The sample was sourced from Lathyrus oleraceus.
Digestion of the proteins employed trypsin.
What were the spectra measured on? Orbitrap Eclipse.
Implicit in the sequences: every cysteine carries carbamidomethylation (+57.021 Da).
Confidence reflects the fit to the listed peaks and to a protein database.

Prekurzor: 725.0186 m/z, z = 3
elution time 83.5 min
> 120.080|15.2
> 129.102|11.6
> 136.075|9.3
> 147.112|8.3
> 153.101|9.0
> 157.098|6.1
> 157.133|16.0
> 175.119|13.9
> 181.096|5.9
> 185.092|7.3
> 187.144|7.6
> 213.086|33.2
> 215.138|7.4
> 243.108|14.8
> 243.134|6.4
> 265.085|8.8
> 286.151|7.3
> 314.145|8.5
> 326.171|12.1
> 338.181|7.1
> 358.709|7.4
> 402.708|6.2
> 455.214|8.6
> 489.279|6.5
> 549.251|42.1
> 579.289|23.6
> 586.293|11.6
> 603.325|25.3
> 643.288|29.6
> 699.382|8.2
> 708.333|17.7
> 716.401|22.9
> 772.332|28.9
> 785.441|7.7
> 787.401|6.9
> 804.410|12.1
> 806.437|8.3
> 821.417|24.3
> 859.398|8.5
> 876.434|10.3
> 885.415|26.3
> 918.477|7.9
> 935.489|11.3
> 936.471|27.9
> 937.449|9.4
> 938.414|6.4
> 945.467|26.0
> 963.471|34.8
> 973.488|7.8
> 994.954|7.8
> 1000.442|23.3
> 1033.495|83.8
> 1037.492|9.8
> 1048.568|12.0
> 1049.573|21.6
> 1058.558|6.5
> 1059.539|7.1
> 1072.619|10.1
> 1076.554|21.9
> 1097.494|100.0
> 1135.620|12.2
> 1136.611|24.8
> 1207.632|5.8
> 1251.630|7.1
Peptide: KNVFNLCSLPDLEGM(+15.99)TYR (0.99)
Chemical formula: C94H149N25O30S2
Bonds covered: 12 of 17
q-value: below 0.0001
Protein match: RCK N-terminal domain-containing protein (KIW84_063574, A0A9D4W978)
Residues: 466-483
Species: Pisum sativum
Interpreted peaks: immonium F at 120.080 | immonium Y at 136.075 | y(1) at 175.119 | int. PD-CO at 185.092 | int. PD at 213.086 | int. LE-CO at 215.138 | int. LE at 243.134 | int. LPD at 326.171 | y(2) at 338.181 | b(6)++ at 358.709 | int. PDLE at 455.214 | b(4) at 489.279 | y(9)++ at 549.251 | y(5)-CH4SO at 579.289 | b(5)-NH3 at 586.293 | b(5) at 603.325 | y(5) at 643.288 | b(6)-NH3 at 699.382 | y(6)-CH4SO at 708.333 | b(6) at 716.401 | y(6) at 772.332 | y(7)-CH4SO at 821.417 | b(7) at 876.434 | y(7) at 885.415 | b(8)-H2O at 945.467 | b(8) at 963.471 | y(8) at 1000.442 | y(9)-CH4SO at 1033.495 | b(9)-H2O at 1058.558 | b(9)-NH3 at 1059.539 | b(9) at 1076.554 | y(9) at 1097.494